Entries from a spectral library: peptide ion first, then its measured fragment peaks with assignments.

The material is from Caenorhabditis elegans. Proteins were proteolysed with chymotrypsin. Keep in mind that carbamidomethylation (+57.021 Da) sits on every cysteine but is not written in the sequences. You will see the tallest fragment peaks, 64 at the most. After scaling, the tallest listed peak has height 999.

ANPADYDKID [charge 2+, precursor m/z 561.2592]
[110.07, 118]
[129.10, 618]
[136.08, 85] Imm-Y
[141.07, 278]
[141.10, 267]
[156.08, 625]
[159.08, 195]
[169.06, 301] b_2-NH3
[169.10, 247]
[169.13, 208]
[183.11, 267]
[186.09, 372] b_2
[187.07, 999]
[197.13, 303]
[201.12, 114]
[211.11, 186]
[226.12, 135]
[226.16, 187]
[240.13, 96]
[241.08, 136]
[244.13, 227]
[247.13, 81] y_2
[249.10, 138]
[259.09, 98]
[266.11, 76] b_3-NH3
[267.11, 354]
[281.08, 108]
[284.12, 405]
[298.10, 186]
[310.21, 126]
[316.11, 156]
[323.21, 74]
[367.20, 121]
[375.23, 209]
[393.20, 110]
[394.13, 86]
[397.17, 71]
[398.20, 302]
[398.24, 97]
[407.19, 107]
[419.19, 144]
[439.26, 196]
[447.19, 111]
[464.25, 293]
[465.16, 119]
[490.25, 125] y_4
[497.27, 97]
[520.28, 134]
[522.22, 98]
[544.29, 316]
[593.26, 88]
[594.33, 389]
[635.31, 193] y_5-H2O
[653.31, 105] y_5
[672.30, 147]
[690.31, 385]
[705.36, 83]
[706.35, 286]
[768.34, 225] y_6
[775.40, 181]
[785.38, 128]
[803.40, 298]
[839.38, 232] y_7
[936.43, 558] y_8
Posterior probability: 0.99

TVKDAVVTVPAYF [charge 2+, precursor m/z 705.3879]
[122.07, 97]
[122.65, 110]
[123.83, 125]
[125.75, 113]
[129.10, 241]
[136.08, 645] Imm-Y
[141.10, 333]
[141.71, 126]
[156.61, 140]
[166.09, 156] y_1
[169.10, 844]
[169.13, 183]
[170.45, 138]
[173.10, 147]
[183.11, 144] b_2-H2O
[197.13, 434]
[200.06, 174]
[201.12, 204] b_2
[207.11, 192]
[214.01, 157]
[222.99, 150]
[229.12, 158]
[233.17, 226]
[235.11, 188]
[268.17, 185] int. VPA
[270.53, 181]
[329.15, 999] y_2
[332.16, 508] int. PAY
[362.21, 243]
[369.18, 381]
[369.21, 263] int. TVPA
[387.19, 308]
[414.24, 208] int. VKDA
[468.25, 180]
[497.24, 581] y_4
[513.16, 171]
[513.31, 318]
[530.30, 168]
[553.11, 175]
[584.50, 173]
[586.35, 170] a_6
[596.34, 308] b_6-H2O
[614.35, 419] b_6
[713.42, 307] b_7
[796.46, 394] b_8-H2O
[814.47, 361] b_8
[887.46, 161]
[913.54, 287] b_9
[1002.49, 195]
[1149.56, 616]
Posterior probability: 0.99